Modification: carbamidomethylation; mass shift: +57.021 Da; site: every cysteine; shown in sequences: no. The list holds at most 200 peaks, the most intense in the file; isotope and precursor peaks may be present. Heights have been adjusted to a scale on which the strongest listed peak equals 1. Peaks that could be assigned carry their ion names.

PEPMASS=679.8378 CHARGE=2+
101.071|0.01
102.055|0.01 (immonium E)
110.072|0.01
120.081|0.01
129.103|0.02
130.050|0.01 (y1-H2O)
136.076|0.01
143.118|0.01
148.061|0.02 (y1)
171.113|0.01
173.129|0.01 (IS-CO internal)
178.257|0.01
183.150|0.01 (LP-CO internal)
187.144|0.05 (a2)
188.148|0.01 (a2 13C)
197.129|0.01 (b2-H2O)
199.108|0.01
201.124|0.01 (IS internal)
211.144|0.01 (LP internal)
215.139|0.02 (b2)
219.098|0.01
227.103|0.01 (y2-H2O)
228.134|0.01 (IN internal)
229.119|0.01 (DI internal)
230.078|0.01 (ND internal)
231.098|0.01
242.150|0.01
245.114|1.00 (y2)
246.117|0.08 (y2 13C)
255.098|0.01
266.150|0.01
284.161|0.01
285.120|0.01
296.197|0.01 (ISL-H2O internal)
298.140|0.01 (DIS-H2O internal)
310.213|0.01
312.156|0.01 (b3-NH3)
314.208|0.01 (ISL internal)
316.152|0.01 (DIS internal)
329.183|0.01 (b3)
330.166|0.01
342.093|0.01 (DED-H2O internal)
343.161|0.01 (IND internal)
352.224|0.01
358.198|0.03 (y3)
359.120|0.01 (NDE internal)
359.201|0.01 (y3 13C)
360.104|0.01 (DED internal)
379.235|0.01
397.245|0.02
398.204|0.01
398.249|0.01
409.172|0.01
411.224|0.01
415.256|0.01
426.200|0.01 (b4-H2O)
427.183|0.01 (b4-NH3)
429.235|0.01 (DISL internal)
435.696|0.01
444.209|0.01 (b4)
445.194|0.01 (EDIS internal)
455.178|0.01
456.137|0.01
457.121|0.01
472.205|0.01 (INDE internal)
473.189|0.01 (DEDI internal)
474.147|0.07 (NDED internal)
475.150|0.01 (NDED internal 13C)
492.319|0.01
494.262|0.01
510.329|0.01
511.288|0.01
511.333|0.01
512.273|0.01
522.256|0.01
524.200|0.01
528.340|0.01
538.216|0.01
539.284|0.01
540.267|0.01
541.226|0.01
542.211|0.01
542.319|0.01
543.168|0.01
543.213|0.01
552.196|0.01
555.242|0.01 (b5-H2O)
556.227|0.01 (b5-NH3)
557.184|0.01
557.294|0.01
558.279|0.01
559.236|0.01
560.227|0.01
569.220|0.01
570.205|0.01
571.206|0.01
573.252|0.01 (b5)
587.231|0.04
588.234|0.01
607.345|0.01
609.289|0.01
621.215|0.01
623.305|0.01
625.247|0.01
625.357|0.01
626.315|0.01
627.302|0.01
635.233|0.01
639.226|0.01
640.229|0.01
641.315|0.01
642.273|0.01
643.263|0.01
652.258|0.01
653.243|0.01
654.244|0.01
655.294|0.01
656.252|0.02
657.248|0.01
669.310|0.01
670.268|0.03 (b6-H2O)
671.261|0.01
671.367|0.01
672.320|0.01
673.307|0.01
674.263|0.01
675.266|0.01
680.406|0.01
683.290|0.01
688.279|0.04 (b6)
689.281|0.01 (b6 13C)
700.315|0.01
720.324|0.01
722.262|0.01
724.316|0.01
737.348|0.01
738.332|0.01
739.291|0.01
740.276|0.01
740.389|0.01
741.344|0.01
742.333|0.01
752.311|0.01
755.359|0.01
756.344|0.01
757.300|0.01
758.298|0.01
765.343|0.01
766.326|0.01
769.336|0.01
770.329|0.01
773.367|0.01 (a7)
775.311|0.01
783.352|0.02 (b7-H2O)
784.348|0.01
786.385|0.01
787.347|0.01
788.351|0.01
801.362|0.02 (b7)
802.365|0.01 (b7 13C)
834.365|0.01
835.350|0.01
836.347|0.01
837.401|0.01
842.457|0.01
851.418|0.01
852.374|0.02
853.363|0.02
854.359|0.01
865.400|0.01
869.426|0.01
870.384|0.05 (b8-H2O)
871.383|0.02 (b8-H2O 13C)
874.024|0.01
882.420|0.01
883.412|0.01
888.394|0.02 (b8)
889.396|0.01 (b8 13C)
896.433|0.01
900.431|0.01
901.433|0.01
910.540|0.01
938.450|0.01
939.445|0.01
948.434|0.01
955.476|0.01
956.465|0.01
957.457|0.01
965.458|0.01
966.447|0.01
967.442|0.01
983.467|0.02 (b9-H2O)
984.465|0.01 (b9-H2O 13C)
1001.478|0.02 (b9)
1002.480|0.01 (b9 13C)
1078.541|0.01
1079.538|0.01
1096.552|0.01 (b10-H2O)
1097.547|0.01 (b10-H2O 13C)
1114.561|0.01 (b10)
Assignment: TINDEDISLLPE
Conf.: 99%
Modified residues: none | Monoisotopic mass: 1357.6613 Da | Precursor error: -0.2 ppm | Backbone bonds with an ion: 10 of 11 | From protein: U3 small nucleolar ribonucleoprotein protein MPP10 (MPHOSPH10, O00566) | Location: 98-109 | Order not shown by the fragments: T1-I2

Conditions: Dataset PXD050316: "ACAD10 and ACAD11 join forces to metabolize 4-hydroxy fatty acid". Sample from Homo sapiens. Recorded for this sample: material: cell lysate affinity pull-down; extract: anti-HA pull-down. The proteins underwent Glu-C digestion. Data were collected with HCD fragmentation on Orbitrap Fusion Lumos.